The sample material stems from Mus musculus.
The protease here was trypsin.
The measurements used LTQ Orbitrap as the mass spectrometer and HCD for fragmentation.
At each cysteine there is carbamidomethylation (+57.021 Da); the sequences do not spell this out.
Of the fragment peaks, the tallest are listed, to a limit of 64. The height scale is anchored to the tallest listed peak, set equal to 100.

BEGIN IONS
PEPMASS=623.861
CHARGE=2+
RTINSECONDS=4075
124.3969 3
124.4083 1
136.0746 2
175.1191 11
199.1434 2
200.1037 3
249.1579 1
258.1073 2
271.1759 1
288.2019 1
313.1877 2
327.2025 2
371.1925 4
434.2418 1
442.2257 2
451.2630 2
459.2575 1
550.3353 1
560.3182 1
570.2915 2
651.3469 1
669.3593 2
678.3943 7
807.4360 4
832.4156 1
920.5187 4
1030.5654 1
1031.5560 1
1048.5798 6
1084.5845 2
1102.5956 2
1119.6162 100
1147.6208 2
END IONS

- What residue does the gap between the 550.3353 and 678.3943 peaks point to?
  Here the gap is 128.0590, a match for glutamine (Q) with its residue mass of 128.0586.

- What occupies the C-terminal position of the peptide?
  Arginine, symbol R.

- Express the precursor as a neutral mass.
  That works out to 1245.707 Da: (m/z − 1.00728) × 2.

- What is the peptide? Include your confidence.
  (me2)-VAQLEQVYIR
Confidence: strong

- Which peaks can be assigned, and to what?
  136.0746 immonium Y | 175.1191 y1 | 199.1434 b2 | 200.1037 int AQ | 258.1073 int EQ | 271.1759 y2-NH3 | 288.2019 y2 | 313.1877 int AQL | 327.2025 b3 | 371.1925 int QLE | 434.2418 y3-NH3 | 451.2630 y3 | 550.3353 y4 | 678.3943 y5 | 807.4360 y6 | 920.5187 y7 | 1030.5654 y8-H2O | 1031.5560 y8-NH3 | 1048.5798 y8 | 1102.5956 y9-NH3 | 1119.6162 y9